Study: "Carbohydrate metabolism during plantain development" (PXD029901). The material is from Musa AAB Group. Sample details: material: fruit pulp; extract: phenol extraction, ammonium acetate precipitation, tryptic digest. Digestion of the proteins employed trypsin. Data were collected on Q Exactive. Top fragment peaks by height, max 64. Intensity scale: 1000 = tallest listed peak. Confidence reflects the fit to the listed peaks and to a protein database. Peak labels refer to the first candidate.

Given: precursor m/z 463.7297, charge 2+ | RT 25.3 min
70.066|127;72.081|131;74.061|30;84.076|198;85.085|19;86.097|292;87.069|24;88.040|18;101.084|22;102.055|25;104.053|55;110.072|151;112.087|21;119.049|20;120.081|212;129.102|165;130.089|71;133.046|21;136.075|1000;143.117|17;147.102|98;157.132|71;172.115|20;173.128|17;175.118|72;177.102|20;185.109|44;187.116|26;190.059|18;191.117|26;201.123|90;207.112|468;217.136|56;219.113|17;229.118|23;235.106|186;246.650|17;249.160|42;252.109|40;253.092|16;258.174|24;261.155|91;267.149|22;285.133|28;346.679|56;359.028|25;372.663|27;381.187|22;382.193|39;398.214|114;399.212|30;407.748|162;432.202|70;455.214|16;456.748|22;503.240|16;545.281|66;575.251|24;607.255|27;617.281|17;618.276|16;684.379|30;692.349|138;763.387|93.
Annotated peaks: 261.155 [y2] | 398.214 [y3] | 545.281 [y4] | 692.349 [y5] | 346.679 [y5²⁺] | 763.387 [y6] | 382.193 [y6²⁺] | 235.106 [b2] | 129.102 [y1-H2O] | 381.187 [y3-NH3] | 207.112 [a2] | 455.214 [p-NH3²⁺] | 191.117 [int. AF-CO] | 219.113 [int. AF] | 252.109 [int. HN] | 285.133 [int. FH] | 432.202 [int. FFH] | 503.240 [int. AFFH] | 110.072 [H immonium] | 120.081 [F immonium] | 136.075 [Y immonium]
Proposed peptide: YAFFHNK, secure
Error: +0.2 ppm | Bonds covered: 5 of 6